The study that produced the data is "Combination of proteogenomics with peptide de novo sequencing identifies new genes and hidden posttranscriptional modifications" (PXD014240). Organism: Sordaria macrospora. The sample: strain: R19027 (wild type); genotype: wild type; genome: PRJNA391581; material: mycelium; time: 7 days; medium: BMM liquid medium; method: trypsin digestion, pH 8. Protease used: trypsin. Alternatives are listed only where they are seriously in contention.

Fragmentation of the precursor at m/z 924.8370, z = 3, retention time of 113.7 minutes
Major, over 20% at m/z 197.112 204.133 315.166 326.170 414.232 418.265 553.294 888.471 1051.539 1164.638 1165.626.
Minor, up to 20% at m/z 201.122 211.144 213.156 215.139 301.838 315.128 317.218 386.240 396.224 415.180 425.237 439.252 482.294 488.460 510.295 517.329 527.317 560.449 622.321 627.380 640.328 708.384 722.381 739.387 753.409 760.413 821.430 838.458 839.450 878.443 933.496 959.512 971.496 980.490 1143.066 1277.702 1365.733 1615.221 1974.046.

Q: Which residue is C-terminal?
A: Lysine [K].

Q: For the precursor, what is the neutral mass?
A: Take the m/z, subtract 1.00728, multiply what remains by 3, and you get 2771.489 Da.

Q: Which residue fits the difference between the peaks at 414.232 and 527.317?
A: The difference is 113.085, which corresponds to leucine or isoleucine (L/I), residue mass 113.084.

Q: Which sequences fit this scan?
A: SLNVLETVPIDLNSILYQNEVTIGK - confident

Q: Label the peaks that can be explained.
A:
1051.539: y9
204.133: y2
315.166: b3
888.471: y8
326.170: internal PID
414.232: b4
418.265: y4
553.294: internal PIDLN
739.387: b7-H2O
317.218: y3
640.328: internal PIDLNS
839.450: b8-NH3
517.329: y5
838.458: b8-H2O
439.252: internal PIDL
215.139: internal TI
201.122: b2
1277.702: y11
760.413: y7
386.240: a4
396.224: b4-H2O
425.237: internal VPID
527.317: b5
510.295: b5-NH3
211.144: internal PI

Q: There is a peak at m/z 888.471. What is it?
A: The ion y8 gives the peak at m/z 888.471; it corresponds to the last 8 residues (QNEVTIGK), charge 1+.

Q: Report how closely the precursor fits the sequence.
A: From the calculated m/z, 924.8392, an error of -2.3 ppm follows.

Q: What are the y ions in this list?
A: y2, y3, y4, y5, y7, y8, y9 and y11.